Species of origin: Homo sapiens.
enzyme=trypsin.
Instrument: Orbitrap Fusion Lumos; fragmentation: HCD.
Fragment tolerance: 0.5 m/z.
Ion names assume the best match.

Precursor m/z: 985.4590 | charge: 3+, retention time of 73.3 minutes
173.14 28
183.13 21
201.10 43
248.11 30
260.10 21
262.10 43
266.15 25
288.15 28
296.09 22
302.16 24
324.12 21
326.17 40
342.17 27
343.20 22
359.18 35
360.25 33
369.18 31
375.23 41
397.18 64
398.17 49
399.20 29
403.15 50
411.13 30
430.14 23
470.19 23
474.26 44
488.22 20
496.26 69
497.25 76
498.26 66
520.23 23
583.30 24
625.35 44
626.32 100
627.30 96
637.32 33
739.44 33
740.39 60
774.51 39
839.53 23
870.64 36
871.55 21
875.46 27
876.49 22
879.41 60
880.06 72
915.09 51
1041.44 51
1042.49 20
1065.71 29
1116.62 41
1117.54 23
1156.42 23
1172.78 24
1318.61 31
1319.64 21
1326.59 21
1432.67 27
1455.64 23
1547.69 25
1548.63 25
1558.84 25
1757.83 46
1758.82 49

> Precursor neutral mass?
The m/z less the proton mass (1.00728), all multiplied by 3, is 2953.355 Da.

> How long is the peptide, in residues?
It has 26 residues.

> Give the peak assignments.
a2: 173.14
b2-H2O: 183.13
b2: 201.10
a3: 260.10
y2: 262.10
b3: 288.15
y3: 375.23
b4-H2O: 430.14
y4: 474.26
a5: 583.30
y5: 637.32
y14++ or y6: 774.51
y7: 875.46
y16++: 879.41
y17++: 915.09
y19++: 1065.71
y9: 1117.54
y21++: 1172.78
y12: 1318.61
y12 13C: 1319.64
y13: 1432.67
y14: 1547.69
y14 13C: 1548.63
y16: 1757.83
y16 13C: 1758.82

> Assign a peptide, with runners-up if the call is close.
AESC(+57.02)YLTWDAPLDNGGSEITHYVIDK [very strong]

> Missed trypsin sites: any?
No.

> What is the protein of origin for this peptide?
Titin (TTN, Q8WZ42), residues 16438 to 16463.

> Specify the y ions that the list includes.
y2, y3, y4, y5, y7, y9, y12, y13, y14, y16, y17, y19 and y21.